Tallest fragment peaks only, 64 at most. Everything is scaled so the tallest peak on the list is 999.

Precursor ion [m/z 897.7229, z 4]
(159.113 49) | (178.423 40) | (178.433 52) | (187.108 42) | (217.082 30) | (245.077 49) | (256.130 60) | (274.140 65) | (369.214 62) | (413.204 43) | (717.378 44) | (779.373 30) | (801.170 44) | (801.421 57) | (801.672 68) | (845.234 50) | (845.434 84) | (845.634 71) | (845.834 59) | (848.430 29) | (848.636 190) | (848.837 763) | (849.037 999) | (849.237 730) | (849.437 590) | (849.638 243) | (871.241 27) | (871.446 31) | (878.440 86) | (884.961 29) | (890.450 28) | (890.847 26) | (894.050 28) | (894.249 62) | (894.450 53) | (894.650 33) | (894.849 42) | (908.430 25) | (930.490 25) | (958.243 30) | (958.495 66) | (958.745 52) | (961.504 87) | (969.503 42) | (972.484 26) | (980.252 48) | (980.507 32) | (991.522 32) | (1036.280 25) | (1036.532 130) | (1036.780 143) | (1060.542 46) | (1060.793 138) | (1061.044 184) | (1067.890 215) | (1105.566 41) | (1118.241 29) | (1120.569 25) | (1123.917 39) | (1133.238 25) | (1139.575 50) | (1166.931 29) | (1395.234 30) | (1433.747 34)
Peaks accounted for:
1433.747 → y12
717.378 → y12^2+
848.430 → y14^2+
961.504 → y16^2+
1395.234 → y25^2+
930.490 → y25^3+
1067.890 → y29^3+
187.108 → b2
274.140 → b3
256.130 → b3-H2O
369.214 → b4-H2O
1036.532 → b11-H2O
159.113 → a2
Top candidate: SVSLPSLDPASAKIEGNLIFDPNNYLPKESMLK
Assignment confidence: 90%
Modified residues: none
Theoretical neutral mass: 3586.8593 Da
Mass error: +0.9 ppm
Share of listed intensity explained: 13%
From protein: Apolipoprotein B-100 (APOB, P04114)
Protein positions: 642-674
Taxon: Homo sapiens
Observed mass: 3586.862 Da

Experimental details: The sample under study is from Homo sapiens. The sample: material: synovial fluid, immunoprecipitated; clinical group: rheumatoid arthritis. Digestion protease: trypsin. Data were collected with HCD fragmentation on Orbitrap Fusion Lumos.